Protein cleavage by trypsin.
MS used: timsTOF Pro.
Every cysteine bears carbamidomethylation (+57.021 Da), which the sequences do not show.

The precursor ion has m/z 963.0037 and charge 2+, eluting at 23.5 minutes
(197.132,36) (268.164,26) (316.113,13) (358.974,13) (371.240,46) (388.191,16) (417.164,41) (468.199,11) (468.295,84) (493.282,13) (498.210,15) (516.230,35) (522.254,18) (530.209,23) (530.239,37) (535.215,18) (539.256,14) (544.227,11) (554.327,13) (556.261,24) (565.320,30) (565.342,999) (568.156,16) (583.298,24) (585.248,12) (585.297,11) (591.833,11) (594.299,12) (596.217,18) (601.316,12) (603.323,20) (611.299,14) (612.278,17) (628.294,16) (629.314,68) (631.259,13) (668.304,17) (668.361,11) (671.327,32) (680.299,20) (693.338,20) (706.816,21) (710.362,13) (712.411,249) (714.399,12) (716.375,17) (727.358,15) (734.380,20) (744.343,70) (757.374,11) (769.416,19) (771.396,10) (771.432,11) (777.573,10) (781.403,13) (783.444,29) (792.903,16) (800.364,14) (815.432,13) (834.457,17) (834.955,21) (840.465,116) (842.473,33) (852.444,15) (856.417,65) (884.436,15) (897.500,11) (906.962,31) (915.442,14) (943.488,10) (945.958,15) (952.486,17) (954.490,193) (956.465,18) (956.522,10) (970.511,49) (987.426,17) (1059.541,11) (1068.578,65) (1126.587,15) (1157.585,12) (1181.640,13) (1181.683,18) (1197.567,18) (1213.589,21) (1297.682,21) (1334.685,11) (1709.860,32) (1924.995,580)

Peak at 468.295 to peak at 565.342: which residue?
The residue mass of proline (P) is 97.053, which matches the gap of 97.047.

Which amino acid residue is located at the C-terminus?
Arginine (R)

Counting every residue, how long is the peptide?
Number of residues: 18.

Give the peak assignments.
197.132 [b2-H2O]; 268.164 [b3-H2O]; 316.113 [internal AED]; 371.240 [y3]; 468.295 [y4]; 530.239 [b5]; 565.342 [y5]; 601.316 [a6]; 611.299 [b6-H2O]; 629.314 [b6]; 712.411 [y6]; 744.343 [b7]; 783.444 [y7]; 840.465 [y8]; 952.486 [b9-H2O]; 954.490 [parent-NH3²⁺]; 970.511 [b9]; 1068.578 [y10]; 1181.683 [y11]; 1213.589 [b12]; 1924.995 [parent]

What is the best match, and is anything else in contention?
LTAEDVDLLDGAFPPPVR (99%)

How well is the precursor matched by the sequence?
We calculate m/z 963.0044, so the error is -0.7 ppm.

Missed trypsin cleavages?
No missed sites.

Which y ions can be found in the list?
y3, y4, y5, y6, y7, y8, y10 and y11.